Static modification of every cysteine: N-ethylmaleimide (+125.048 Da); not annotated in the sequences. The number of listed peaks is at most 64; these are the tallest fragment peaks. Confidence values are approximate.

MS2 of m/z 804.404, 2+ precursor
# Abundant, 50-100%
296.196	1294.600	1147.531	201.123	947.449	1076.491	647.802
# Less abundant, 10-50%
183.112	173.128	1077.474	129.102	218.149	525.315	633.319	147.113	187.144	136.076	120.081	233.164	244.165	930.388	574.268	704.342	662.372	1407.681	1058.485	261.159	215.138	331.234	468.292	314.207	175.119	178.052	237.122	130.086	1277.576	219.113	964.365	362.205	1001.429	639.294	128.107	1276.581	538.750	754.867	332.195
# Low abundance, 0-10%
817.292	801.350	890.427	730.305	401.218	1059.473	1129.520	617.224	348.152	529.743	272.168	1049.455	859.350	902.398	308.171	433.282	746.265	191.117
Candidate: VTIFAEGCHGHLAK - 99%
PTMs: only the fixed ones
Molecular formula: C72H110N20O20S
Theoretical neutral mass: 1606.7926 Da
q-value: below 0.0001
Protein: Electron transfer flavoprotein-ubiquinone oxidoreductase, mitochondrial (Etfdh, Q6UPE1)
Organism: Rattus norvegicus
Precursor neutral mass: 1606.793 Da
Residues whose order the peaks leave open: none
Interpreted peaks: 296.196 = b3-H2O | 1294.600 = y11 | 1147.531 = y10 | 201.123 = b2 | 947.449 = y8 | 1076.491 = y9 | 647.802 = y11^2 | 183.112 = b2-H2O | 173.128 = a2 | 129.102 = y1-H2O | 218.149 = y2 | 525.315 = y5 | 147.113 = y1 | 187.144 = TI-CO internal | 120.081 = imm. F | 233.164 = IF-CO internal | 574.268 = y10^2 | 704.342 = y12^2 | 662.372 = y6 | 1407.681 = y12 | 1058.485 = y9-H2O | 261.159 = IF internal | 215.138 = TI internal | 331.234 = y3 | 468.292 = y4 | 314.207 = b3 | 130.086 = y1-NH3 | 1277.576 = b11 | 219.113 = FA internal | 362.205 = TIF internal | 639.294 = b11^2 | 1276.581 = y11-H2O | 538.750 = y9^2 | 754.867 = y13^2 | 332.195 = IFA internal | 890.427 = y7 | 1059.473 = y9-NH3 | 1129.520 = y10-H2O | 348.152 = FAE internal | 529.743 = y9-H2O^2 | 308.171 = GHL internal | 191.117 = FA-CO internal

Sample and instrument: The specimen is from Rattus norvegicus. The proteins had been digested by trypsin. These spectra were measured on Q Exactive HF.